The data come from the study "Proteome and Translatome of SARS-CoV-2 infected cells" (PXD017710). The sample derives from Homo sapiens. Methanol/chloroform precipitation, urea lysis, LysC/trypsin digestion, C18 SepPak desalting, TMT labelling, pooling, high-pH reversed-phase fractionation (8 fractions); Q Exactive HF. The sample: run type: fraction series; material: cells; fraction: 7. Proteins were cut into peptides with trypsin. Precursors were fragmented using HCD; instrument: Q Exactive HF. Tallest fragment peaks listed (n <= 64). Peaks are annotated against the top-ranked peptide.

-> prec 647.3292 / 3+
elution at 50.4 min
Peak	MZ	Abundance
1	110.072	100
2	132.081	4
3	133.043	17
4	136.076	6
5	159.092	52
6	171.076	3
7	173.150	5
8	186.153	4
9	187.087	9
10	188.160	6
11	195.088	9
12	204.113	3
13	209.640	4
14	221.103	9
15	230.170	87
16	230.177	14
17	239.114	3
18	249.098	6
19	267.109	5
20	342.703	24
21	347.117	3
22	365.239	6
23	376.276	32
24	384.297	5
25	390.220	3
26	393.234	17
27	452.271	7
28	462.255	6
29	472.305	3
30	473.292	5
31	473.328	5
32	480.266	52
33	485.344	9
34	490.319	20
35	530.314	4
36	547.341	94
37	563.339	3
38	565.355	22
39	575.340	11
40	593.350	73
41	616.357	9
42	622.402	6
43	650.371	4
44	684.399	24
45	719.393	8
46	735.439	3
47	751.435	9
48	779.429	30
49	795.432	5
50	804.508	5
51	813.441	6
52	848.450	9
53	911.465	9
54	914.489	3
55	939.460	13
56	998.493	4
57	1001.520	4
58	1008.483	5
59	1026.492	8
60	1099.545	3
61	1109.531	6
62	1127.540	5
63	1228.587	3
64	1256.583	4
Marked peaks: 376.276 (y1 +K[TMT6plex]), 490.319 (y2 +N), 547.341 (y3 +G), 684.399 (y4 +H), 342.703 (y4++), 813.441 (y5 +E), 914.489 (y6 +T), 1001.520 (y7 +S), 393.234 (b1 +[TMT6plex]-Y), 480.266 (b2 +S), 593.350 (b3 +I), 779.429 (b4 +W), 939.460 (b5 +C[Carbamidomethyl]), 1026.492 (b6 +S), 1127.540 (b7 +T), 1256.583 (b8 +E), 472.305 (y2-H2O), 473.292 (y2-NH3), 530.314 (y3-NH3), 795.432 (y5-H2O), 462.255 (b2-H2O), 575.340 (b3-H2O), 1008.483 (b6-H2O), 1109.531 (b7-H2O), 365.239 (a1), 452.271 (a2), 565.355 (a3), 751.435 (a4), 911.465 (a5), 998.493 (a6), 1099.545 (a7), 1228.587 (a8), 195.088 (int HG), 239.114 (int EH-CO), 249.098 (int EH-H2O), 267.109 (int EH), 347.117 (int WC[Carbamidomethyl]), 110.072 (imm(H)), 133.043 (imm(C(cam))), 136.076 (imm(Y)), 159.092 (imm(W)), 230.170 (tag ion)
Possible peptides:
1. [TMT6plex]-YSIWC[Carbamidomethyl]STEHGNK[TMT6plex]: 0.99
Mods: a TMT 6/10/11-plex tag on the N-terminus, carbamidomethylation on C5 and a TMT 6/10/11-plex tag on K12; Chemical formula: C80[13C]8H132N20[15N]2O25S; Calculated monoisotopic mass: 1938.9664 Da; Mass error: -0.3 ppm; Bonds covered: 11 of 11; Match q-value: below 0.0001; Measured neutral mass: 1938.966 Da